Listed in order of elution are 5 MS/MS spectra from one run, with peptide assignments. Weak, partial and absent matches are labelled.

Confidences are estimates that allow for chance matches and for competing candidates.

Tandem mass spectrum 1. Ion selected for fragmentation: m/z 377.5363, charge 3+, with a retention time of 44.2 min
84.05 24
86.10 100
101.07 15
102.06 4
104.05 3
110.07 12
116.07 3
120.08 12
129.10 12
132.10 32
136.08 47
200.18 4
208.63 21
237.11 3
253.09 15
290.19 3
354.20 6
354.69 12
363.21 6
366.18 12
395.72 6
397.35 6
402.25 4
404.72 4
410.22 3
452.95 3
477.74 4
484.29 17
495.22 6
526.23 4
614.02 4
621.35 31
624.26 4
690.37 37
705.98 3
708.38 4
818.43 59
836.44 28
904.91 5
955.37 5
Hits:
1. RVIDHSQYL, good, 90%
Modified residues: none
Precursor mass error: -0.8 ppm
Bonds covered: 5 of 8
Species: Homo sapiens
Observed mass: 1129.587 Da
Residues whose order the peaks leave open: R1-D4
Ions assigned: 84.05 -> imm. Q-NH3; 86.10 -> imm. L/I; 101.07 -> imm. Q; 110.07 -> imm. H; 132.10 -> y1; 136.08 -> imm. Y; 253.09 -> int DH; 354.69 -> b6²⁺; 366.18 -> int IDH; 484.29 -> b4; 621.35 -> b5; 690.37 -> b6-H2O; 708.38 -> b6; 818.43 -> b7-H2O; 836.44 -> b7

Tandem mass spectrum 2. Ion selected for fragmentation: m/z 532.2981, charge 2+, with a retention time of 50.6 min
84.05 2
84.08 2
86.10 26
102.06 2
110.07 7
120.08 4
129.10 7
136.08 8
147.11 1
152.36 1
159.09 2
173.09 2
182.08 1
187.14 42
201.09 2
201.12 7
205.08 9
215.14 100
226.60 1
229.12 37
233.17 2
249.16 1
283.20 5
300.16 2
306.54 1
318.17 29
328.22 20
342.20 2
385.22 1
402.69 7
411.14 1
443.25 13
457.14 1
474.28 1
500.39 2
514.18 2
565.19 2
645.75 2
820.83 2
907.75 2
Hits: none found
Observed mass: 1062.582 Da

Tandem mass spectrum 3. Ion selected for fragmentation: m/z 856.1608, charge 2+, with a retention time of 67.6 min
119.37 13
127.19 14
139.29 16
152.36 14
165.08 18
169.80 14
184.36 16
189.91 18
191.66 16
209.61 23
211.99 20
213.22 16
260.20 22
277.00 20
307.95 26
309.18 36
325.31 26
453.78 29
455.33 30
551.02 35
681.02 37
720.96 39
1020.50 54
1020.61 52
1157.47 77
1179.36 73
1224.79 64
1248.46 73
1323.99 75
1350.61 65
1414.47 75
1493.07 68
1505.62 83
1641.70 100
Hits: no peptide assigned
Observed mass: 1710.307 Da

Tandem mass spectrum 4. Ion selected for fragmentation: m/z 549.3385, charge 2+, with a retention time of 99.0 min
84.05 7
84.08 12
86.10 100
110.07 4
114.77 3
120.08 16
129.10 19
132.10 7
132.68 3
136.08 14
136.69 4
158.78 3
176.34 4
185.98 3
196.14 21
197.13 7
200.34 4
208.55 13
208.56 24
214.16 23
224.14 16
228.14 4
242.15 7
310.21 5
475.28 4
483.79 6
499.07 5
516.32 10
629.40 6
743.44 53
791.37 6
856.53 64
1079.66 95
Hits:
1. QLINIRVEL, good, 95%
Modified residues: none
Precursor mass error: +1.8 ppm
Bonds covered: 5 of 8
Species: Homo sapiens
Observed mass: 1096.662 Da
Residues whose order the peaks leave open: Q1-L2, R6-E8
Ions assigned: 84.05 -> imm. E-H2O; 86.10 -> imm. L/I; 132.10 -> y1; 214.16 -> a2; 224.14 -> b2-H2O; 228.14 -> int IN; 242.15 -> b2; 475.28 -> b8-NH3²⁺; 483.79 -> b8²⁺; 516.32 -> y4; 629.40 -> y5; 743.44 -> y6; 856.53 -> y7

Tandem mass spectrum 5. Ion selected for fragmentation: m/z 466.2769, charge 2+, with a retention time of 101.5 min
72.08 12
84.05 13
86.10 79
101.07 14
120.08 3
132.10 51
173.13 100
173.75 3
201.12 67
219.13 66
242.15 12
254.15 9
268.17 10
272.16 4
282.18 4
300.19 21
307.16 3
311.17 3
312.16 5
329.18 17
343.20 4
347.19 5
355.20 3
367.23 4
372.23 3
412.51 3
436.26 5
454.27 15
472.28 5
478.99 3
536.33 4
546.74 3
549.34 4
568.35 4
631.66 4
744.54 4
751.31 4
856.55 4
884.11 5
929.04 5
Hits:
1. SLVATLQSL, good, 95%
Modified residues: none
Precursor mass error: +0.7 ppm
Bonds covered: 6 of 8
Species: Homo sapiens
Observed mass: 930.539 Da
Residues whose order the peaks leave open: S1-L2, A4-T5
Ions assigned: 72.08 -> imm. V; 84.05 -> imm. Q-NH3; 86.10 -> imm. L/I; 101.07 -> imm. Q; 132.10 -> y1; 173.13 -> a2; 201.12 -> b2; 219.13 -> y2; 242.15 -> int LQ; 254.15 -> int VAT-H2O; 272.16 -> int VAT; 282.18 -> b3-H2O; 300.19 -> b3; 329.18 -> y3-H2O; 343.20 -> int TLQ; 347.19 -> y3; 454.27 -> b5-H2O; 472.28 -> b5

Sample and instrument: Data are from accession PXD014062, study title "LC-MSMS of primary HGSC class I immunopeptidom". Sampled organism(s): Homo sapiens. Recorded for this sample: material: ovarian tumor tissue; clinical group: high-grade serous ovarian carcinoma; extract: MHC class I immunoprecipitated peptides (W6/32). No protease digestion was performed before the peptides were measured. Mass spectrometer used: Q Exactive HF.